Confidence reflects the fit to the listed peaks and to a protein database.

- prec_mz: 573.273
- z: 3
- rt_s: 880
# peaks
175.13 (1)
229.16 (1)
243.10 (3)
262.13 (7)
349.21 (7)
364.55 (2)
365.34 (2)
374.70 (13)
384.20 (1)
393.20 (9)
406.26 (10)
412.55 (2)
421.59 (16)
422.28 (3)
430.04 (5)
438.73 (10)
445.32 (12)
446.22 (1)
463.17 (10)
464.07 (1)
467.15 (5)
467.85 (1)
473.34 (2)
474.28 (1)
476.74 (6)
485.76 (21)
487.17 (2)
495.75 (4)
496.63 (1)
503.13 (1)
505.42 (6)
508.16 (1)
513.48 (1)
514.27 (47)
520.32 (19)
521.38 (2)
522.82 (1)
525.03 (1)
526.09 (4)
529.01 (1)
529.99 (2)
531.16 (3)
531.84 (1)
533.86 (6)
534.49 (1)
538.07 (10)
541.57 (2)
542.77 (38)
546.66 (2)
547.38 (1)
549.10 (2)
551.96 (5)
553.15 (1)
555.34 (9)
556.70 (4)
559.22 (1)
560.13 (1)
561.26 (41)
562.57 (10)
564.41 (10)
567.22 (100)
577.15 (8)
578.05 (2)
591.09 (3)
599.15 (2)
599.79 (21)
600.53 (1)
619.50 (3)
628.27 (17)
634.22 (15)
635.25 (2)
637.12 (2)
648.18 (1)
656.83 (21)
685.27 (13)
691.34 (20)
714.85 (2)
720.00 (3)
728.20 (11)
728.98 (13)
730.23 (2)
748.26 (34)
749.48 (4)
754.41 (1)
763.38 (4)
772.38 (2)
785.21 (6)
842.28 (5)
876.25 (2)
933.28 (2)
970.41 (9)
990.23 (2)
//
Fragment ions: y2 = 262.13 | y3 = 349.21 | y4 = 406.26 | y5 = 463.17 | y6 = 520.32 | y7 = 577.15 | y8 = 634.22 | y9 = 691.34 | y10 = 748.26 | y10++ = 374.70 | y11 = 876.25 | y11++ = 438.73 | y12 = 933.28 | y12++ = 467.15 | y13++ = 495.75 | b3 = 445.32 | b8 = 842.28 | b9 = 970.41 | b9++ = 485.76 | b10++ = 514.27 | b11++ = 542.77 | b13++ = 599.79 | b15++ = 656.83 | b16++ = 685.27 | b17++ = 728.98 | b18++ = 772.38 | b9-H2O++ = 476.74 | b10-H2O++ = 505.42 | b11-H2O++ = 533.86 | b12-H2O++ = 562.57 | b14-H2O++ = 619.50 | b17-H2O++ = 720.00 | b18-H2O++ = 763.38 | b14++ or y16-H2O++ = 628.27 | precursor-H2O+++ = 567.22 | b3 isotope = 446.22 | y5 isotope = 464.07 | y6 isotope = 521.38 | y7 isotope = 578.05 | y8 isotope = 635.25
Best hit: (tmt)-SGAPDAGGQGGGGGGGSSR
Match confidence: 0.99
Also possible: none
Modifications: a TMT 6/10/11-plex tag on the N-terminus
Formula: C63[13C]4H109N24[15N]O28
Explained intensity: 73%
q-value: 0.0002
Protein's organism: Mus musculus
Cleavage: one end was not made by the enzyme
Order taken from the database: S1-A3, P4-A6

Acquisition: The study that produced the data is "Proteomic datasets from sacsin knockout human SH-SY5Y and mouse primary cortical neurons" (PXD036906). Species of origin: Mus musculus. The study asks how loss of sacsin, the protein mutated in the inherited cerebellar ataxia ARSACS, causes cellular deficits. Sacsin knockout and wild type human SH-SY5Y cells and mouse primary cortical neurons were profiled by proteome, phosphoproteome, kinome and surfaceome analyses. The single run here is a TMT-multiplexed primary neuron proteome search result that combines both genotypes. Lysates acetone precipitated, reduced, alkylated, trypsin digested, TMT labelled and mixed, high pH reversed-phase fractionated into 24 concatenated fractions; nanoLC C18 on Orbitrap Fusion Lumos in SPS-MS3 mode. The proteins had been digested by trypsin. Fragmented by CID. Fragment m/z values are accurate only to about 0.5.